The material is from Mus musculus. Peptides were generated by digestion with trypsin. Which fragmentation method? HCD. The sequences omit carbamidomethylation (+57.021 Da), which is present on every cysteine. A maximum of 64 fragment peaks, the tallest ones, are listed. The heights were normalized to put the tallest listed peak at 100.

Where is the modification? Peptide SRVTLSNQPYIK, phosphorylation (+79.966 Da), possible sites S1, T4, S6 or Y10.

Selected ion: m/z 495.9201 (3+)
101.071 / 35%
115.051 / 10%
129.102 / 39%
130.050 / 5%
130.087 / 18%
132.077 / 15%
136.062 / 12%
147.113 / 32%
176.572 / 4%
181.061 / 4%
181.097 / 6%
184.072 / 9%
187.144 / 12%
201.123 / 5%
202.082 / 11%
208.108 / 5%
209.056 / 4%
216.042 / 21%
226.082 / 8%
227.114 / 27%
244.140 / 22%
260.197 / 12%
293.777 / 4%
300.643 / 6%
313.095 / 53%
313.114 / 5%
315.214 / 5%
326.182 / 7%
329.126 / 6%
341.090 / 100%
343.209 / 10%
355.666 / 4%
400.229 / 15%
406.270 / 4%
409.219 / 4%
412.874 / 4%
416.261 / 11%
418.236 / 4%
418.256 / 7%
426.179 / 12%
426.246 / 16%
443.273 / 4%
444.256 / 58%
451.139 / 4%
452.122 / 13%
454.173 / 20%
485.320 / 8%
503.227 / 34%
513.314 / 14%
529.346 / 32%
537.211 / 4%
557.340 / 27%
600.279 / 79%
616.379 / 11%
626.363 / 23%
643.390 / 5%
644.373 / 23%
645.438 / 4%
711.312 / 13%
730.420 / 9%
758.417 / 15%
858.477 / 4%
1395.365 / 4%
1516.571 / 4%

The peptide is SRVTLSNQPY(+79.97)IK; the site is Y10. Y10 accounts for y_3 at 503.227, y_4 at 600.279 and b_6 at 644.373, which S6 cannot do. Ion evidence (b_4 at 444.256, y_3 at 503.227 and y_4 at 600.279) fits Y10, not T4. Placement on Y10 fits b_4 at 444.256, y_3 at 503.227 and y_4 at 600.279; placement on S1 does not.

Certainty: confident
Labelled peaks:
m/z 147.113: y_1
m/z 260.197: y_2
m/z 503.227: y_3
m/z 600.279: y_4
m/z 300.643: y_4++
m/z 244.140: b_2
m/z 343.209: b_3
m/z 444.256: b_4
m/z 557.340: b_5
m/z 644.373: b_6
m/z 758.417: b_7
m/z 129.102: y_1-H2O
m/z 130.087: y_1-NH3
m/z 711.312: y_5-NH3
m/z 227.114: b_2-NH3
m/z 326.182: b_3-NH3
m/z 426.246: b_4-H2O
m/z 626.363: b_6-H2O
m/z 315.214: a_3
m/z 416.261: a_4
m/z 529.346: a_5
m/z 616.379: a_6
m/z 730.420: a_7
m/z 184.072: int. SN-H2O
m/z 201.123: int. VT
m/z 202.082: int. SN
m/z 313.095: int. PY(+79.97)-CO
m/z 341.090: int. PY(+79.97)
m/z 454.173: int. PY(+79.97)I
m/z 101.071: imm(Q)
m/z 216.042: imm(Y(ph))